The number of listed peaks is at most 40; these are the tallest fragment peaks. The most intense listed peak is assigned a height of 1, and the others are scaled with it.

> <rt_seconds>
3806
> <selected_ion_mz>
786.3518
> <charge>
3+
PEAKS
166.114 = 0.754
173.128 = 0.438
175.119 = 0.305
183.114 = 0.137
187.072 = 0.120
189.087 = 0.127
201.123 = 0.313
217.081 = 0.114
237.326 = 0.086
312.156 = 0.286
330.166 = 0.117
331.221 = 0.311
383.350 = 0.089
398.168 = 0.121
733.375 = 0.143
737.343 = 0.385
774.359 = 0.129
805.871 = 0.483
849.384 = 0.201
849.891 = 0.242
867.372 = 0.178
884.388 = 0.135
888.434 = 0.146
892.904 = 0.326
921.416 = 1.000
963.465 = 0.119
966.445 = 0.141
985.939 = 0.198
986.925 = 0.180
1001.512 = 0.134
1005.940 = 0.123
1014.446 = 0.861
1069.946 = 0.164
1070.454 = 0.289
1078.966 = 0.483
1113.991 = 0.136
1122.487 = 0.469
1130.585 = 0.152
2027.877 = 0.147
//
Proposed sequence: LSEGEGSSHSSMANYSSSLDRR
Confidence: secure, 99%
Modifications: none
Formula: C93H149N31O39S
Calculated mass: 2356.0350 Da
Backbone bonds with an ion: 11 of 21
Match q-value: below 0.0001
Precursor neutral mass: 2356.034 Da
Marked peaks:
921.416: y17++
1014.446: y19++
166.114: y2++
805.871: y14++
1078.966: y20++
1122.487: y21++
173.128: a2
737.343: y13++
892.904: y16++
201.123: b2
331.221: y2
175.119: y1
1070.454: y20-NH3++
312.156: b3-H2O
849.891: y15++ iso1
849.384: y15++
985.939: y18++
2027.877: y19
183.114: b2-H2O
189.087: internal-SE-CO
1005.940: y19-NH3++
187.072: internal-EG
330.166: b3
217.081: internal-SE

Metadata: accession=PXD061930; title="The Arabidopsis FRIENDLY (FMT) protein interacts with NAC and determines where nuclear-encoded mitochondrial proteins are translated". Taxon: Arabidopsis thaliana. Sample details: material: seedlings; time: 8 days growth, 6 h biotin labelling; medium: liquid medium; extract: streptavidin-purified biotinylated proteins, on-bead trypsin digest. Proteins were digested with trypsin. Measured on Q Exactive Plus.